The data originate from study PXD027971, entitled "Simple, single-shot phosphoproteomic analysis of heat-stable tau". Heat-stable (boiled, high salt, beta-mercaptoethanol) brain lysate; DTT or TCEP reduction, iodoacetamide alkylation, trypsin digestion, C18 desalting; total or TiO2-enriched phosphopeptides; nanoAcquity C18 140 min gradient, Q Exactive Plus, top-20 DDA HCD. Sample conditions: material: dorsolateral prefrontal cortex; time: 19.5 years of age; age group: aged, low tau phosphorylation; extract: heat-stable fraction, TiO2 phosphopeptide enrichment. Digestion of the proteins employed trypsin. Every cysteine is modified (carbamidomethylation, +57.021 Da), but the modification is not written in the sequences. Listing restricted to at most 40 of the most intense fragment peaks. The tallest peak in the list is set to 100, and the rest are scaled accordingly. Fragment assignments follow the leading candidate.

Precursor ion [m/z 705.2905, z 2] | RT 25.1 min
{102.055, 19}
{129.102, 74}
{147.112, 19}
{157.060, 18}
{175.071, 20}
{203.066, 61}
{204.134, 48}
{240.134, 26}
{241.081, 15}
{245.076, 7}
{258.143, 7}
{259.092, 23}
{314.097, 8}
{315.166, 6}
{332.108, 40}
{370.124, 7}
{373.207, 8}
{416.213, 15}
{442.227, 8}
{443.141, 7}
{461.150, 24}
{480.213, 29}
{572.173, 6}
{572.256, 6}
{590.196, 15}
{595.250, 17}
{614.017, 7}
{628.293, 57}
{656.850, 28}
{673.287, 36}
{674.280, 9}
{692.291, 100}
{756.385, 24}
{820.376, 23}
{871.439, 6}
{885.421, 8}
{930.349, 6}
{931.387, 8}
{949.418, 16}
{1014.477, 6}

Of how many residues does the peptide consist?
12 residues long.

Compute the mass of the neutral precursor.
The value is 1408.566 Da, the product of (m/z − 1.00728) and 2.

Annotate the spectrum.
147.11 -> y1+ +K | 204.13 -> y2+ +G | 480.21 -> y4+ +M[+15.9949]E | 692.29 -> y6+ +PD | 203.07 -> b2+ +SD | 332.11 -> b3+ +E | 461.15 -> b4+ +E | 590.20 -> b5+ +E | 129.10 -> y1-H2O+ | 315.17 -> y3-H2O+ | 416.21 -> y4-CH4SO+ | 628.29 -> y6-CH4SO+ | 674.28 -> y6-H2O+ | 756.39 -> y7-CH4SO+ | 1014.48 -> y9-CH4SO+ | 314.10 -> b3-H2O+ | 443.14 -> b4-H2O+ | 175.07 -> a2+ | 673.29 -> parent-CH4SO++ | 240.13 -> internal EK-H2O | 241.08 -> internal EE-H2O | 245.08 -> internal DE | 258.14 -> internal EK | 259.09 -> internal EE | 102.06 -> E immonium

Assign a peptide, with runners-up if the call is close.
SDEEEKPDM[+15.9949]EGK
Conf.: firm, 99%

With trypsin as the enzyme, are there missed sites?
None.

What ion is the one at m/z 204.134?
Peak m/z 204.134 -> y2+: the last 2 residues (GK), charge 1+.